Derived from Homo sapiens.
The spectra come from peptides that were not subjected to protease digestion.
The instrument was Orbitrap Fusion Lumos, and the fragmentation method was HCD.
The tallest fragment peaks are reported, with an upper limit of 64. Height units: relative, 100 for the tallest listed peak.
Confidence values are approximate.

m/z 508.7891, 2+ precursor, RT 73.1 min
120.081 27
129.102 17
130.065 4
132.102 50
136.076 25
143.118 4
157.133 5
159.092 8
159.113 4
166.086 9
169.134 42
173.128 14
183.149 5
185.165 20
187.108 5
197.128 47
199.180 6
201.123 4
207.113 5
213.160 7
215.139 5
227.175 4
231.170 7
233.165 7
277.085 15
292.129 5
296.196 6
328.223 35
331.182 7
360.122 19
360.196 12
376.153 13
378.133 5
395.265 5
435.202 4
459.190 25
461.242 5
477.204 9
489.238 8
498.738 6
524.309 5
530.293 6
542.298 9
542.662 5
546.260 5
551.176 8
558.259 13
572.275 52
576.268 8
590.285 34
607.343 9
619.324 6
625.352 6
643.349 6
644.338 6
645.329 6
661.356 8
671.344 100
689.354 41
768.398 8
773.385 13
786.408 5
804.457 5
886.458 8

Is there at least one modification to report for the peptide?
Yes. Modification entry: oxidation on M3.

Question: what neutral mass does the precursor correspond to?
1015.564 Da, the result of (m/z minus 1.00728) times 2.

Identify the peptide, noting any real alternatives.
IVM[+15.9949]ETVPVL
ID confidence: 99%
Other possibilities: none

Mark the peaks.
b6-H2O 671.344, b5-H2O 572.275, y1 132.102, int VP 197.128, int VP-CO 169.134, b6 689.354, y3 328.223, b5 590.285, a2 185.165, int M[+15.9949]ET-H2O 360.122, int M[+15.9949]E 277.085, int TV-CO 173.128, int VM[+15.9949]E 376.153, b3 360.196, int VM[+15.9949]ET 477.204, a6 661.356, b7-H2O 768.398, b4 489.238, y2 231.170, b2 213.160, b3-CH4SO 296.196, b6-CH4SO 625.352, b7 786.408, a4 461.242, int M[+15.9949]ET 378.133, int TV 201.123

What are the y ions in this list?
y1, y2 and y3.

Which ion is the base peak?
The m/z 671.344 peak is b6-H2O, meaning the first 6 residues (IVMETV), charge 1+ after loss of water.